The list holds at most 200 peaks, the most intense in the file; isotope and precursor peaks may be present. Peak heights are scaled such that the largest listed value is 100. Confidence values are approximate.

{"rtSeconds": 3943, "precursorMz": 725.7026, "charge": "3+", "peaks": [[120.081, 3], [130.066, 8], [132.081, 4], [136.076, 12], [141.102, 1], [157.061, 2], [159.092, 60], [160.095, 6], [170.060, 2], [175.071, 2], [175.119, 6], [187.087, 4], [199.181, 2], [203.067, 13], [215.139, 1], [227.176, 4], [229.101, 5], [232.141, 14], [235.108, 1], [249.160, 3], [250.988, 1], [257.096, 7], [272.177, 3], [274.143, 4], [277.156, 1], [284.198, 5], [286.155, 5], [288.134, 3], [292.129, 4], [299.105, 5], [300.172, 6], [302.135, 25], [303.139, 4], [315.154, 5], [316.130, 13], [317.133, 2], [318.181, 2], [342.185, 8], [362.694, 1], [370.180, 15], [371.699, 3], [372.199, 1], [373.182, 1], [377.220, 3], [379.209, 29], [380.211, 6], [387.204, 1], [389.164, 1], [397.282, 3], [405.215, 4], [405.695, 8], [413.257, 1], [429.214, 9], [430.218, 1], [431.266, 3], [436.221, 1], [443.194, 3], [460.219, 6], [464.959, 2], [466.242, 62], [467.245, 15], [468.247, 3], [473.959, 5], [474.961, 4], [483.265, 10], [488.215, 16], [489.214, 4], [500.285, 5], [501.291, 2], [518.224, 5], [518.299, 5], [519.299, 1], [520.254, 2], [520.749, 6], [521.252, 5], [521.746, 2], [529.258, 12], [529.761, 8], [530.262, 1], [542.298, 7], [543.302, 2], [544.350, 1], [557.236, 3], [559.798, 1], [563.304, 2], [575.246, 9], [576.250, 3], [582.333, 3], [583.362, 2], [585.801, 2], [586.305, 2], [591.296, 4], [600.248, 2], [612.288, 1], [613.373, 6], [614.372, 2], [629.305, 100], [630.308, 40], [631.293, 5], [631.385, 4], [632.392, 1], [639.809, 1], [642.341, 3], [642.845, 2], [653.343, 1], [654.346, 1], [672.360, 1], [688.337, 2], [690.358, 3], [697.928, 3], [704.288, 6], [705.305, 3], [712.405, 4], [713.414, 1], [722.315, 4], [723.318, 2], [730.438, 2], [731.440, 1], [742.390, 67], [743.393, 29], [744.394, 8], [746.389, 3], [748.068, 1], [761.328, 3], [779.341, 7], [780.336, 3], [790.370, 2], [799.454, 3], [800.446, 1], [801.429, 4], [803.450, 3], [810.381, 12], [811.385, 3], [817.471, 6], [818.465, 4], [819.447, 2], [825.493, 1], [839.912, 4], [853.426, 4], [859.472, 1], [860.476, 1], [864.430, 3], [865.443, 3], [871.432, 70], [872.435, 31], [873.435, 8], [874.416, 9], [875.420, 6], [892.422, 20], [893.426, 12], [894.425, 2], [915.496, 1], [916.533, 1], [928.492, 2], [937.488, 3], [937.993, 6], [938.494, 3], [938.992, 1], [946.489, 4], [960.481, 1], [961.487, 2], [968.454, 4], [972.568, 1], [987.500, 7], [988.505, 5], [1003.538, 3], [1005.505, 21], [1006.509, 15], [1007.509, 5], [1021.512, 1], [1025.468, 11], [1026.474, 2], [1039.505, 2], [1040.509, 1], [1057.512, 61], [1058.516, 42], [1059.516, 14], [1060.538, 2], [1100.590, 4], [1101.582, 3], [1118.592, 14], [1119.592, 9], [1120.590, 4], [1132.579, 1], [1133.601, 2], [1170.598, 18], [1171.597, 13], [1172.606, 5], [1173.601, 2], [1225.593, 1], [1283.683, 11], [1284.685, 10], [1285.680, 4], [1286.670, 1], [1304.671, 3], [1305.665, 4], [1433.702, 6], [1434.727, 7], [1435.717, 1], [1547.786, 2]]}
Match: SDVWSFGILLWEIYSFGR (confidence 99%)
Elemental formula: C106H147N23O27
Error: +1.1 ppm
Explained intensity: 79%
Protein: Tyrosine-protein kinase CSK (CSK, P41240)
Protein's organism: Homo sapiens
What each peak is: Imm-F (120.081), Imm-Y (136.076), Imm-W (159.092), Imm-W iso1 (160.095), a2+ (175.071), y1+ (175.119), int(IL-CO) (199.181), b2+ (203.067), int(IL) (227.176), y2+ (232.141), int(SF) (235.108), int(IY-CO) (249.160), int(LW-CO) (272.177), a3+ (274.143), int(IY) (277.156), int(GIL) (284.198), int(VW) (286.155), int(WE-CO) (288.134), int(SFG) (292.129), int(LW) (300.172), b3+ (302.135), b3+ iso1 (303.139), y5++ (315.154), int(WE) (316.130), int(WE) iso1 (317.133), int(FGI) (318.181), y6-H2O++ (362.694), y6++ (371.699), y6++ iso1 (372.199), y3+ (379.209), y3+ iso1 (380.211), int(GILL) (397.282), int(SFGI) (405.215), int(LLW) (413.257), int(LWE) (429.214), int(LWE) iso1 (430.218), int(FGIL) (431.266), y7++ (436.221), a4+ (460.219), y4+ (466.242), y4+ iso1 (467.245), y4+ iso2 (468.247), b4+ (488.215), b4+ iso1 (489.214), y8-H2O++ (520.254), y8-NH3++ (520.749), y8-NH3++ iso1 (521.252), y8++ (529.258), y8++ iso1 (529.761), y8++ iso2 (530.262), int(LLWE) (542.298), int(LLWE) iso1 (543.302), b5-H2O+ (557.236), b5+ (575.246), b5+ iso1 (576.250), y9++ (585.801), y9++ iso1 (586.305), y5+ (629.305), y5+ iso1 (630.308), y10++ (642.341), y10++ iso1 (642.845), b6+ (722.315), b6+ iso1 (723.318), y6+ (742.390), y6+ iso1 (743.393), y6+ iso2 (744.394), b7-H2O+ (761.328), b7+ (779.341), y7-H2O+ (853.426), a8+ (864.430), y7+ (871.432), y7+ iso1 (872.435), y7+ iso2 (873.435), b8-H2O+ (874.416), b8-H2O+ iso1 (875.420), b8+ (892.422), b8+ iso1 (893.426), b8+ iso2 (894.425), y15++ (937.488), y15++ iso1 (937.993), y15++ iso2 (938.494), y15++ iso3 (938.992), b9-H2O+ (987.500), b9-H2O+ iso1 (988.505), b9+ (1005.505), b9+ iso1 (1006.509), b9+ iso2 (1007.509), y8-H2O+ (1039.505), y8-H2O+ iso1 (1040.509), y8+ (1057.512), y8+ iso1 (1058.516), y8+ iso2 (1059.516), b10+ (1118.592), b10+ iso1 (1119.592), b10+ iso2 (1120.590), y9+ (1170.598), y9+ iso1 (1171.597), y9+ iso2 (1172.606), y9+ iso3 (1173.601), y10+ (1283.683), y10+ iso1 (1284.685), y10+ iso2 (1285.680), b11+ (1304.671), b11+ iso1 (1305.665), b12+ (1433.702)

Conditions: Organism: Homo sapiens. The enzyme used for digestion was trypsin. For these spectra the fragmentation method was HCD.